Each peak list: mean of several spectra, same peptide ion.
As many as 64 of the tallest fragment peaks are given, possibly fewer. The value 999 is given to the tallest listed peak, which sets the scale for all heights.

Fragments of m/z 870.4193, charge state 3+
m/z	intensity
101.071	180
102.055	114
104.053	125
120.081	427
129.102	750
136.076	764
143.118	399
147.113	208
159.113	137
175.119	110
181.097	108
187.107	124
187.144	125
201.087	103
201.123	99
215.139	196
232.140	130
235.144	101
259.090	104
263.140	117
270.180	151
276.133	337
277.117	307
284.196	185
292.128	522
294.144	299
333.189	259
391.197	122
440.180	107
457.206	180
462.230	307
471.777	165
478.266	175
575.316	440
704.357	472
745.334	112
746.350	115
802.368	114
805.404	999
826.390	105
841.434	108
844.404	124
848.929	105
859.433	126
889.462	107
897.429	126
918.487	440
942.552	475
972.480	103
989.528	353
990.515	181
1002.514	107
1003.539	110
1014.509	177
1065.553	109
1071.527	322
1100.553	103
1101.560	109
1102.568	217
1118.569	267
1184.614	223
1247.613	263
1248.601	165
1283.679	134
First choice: SVN[Deamidated]SMGLGIMGGGSLEEALTELETGR
Confidence in the match: high
Runners-up: n/a
PTMs: deamidation on N3; Calculated mass: 2608.2360 Da; Intensity explained: 37%; Bonds covered: 12 of 25; Protein match: NADH-quinone oxidoreductase subunit G (nuoG, P33602); Organism: Escherichia coli; Residues the ladder does not order: S1-V2, N3-L15
Annotated peaks: [(805.404, "y7"), (704.357, "y6"), (918.487, "y8"), (575.316, "y5"), (989.528, "y9"), (462.230, "y4"), (1118.569, "y10"), (1247.613, "y11"), (333.189, "y3"), (284.196, "int LGI"), (990.515, "y9 isotope"), (1248.601, "y11 isotope"), (159.113, "a2"), (232.140, "y2"), (104.053, "immonium M"), (187.107, "b2"), (102.055, "immonium E"), (175.119, "y1"), (1101.560, "y10-H2O isotope"), (1100.553, "y10-H2O")]

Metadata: The biological material was derived from Escherichia coli. The method of fragmentation was HCD.